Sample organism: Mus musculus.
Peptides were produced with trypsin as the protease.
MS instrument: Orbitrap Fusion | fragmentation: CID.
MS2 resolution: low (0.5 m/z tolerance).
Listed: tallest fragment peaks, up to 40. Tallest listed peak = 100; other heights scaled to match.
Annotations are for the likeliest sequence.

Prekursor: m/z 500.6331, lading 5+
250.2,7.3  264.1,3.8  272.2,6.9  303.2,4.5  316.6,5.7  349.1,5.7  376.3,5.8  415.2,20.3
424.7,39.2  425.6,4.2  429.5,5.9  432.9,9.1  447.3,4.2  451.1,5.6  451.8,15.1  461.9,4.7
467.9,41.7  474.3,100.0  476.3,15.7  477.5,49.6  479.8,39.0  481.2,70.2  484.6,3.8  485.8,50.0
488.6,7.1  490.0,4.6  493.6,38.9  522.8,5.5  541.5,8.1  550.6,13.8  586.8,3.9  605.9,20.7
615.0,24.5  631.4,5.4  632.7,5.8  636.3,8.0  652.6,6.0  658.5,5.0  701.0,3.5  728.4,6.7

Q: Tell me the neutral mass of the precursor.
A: From (m/z − 1.00728) × 5 we get 2498.129 Da.

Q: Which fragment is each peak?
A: 376.3 = y1, 447.3 = y2, 550.6 = y8^2, 615.0 = y9^2, 432.9 = b5^2, 636.3 = b8^2, 424.7 = b8^3, 701.0 = b9^2, 467.9 = b9^3, 541.5 = y8-H2O^2, 605.9 = y9-H2O^2, 474.3 = b6-H3PO4^2, 522.8 = b7-H3PO4^2, 485.8 = y11^3 or y7^2, 481.2 = precursor-H3PO4^5

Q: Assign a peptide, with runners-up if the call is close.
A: (tmt)-C(cam)HAEHT(ph)PEEEIDHTGAK(tmt), highly likely

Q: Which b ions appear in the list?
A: b5, b8 and b9.

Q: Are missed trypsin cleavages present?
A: No missed cleavages.

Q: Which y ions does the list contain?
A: y1, y2, y8 and y9.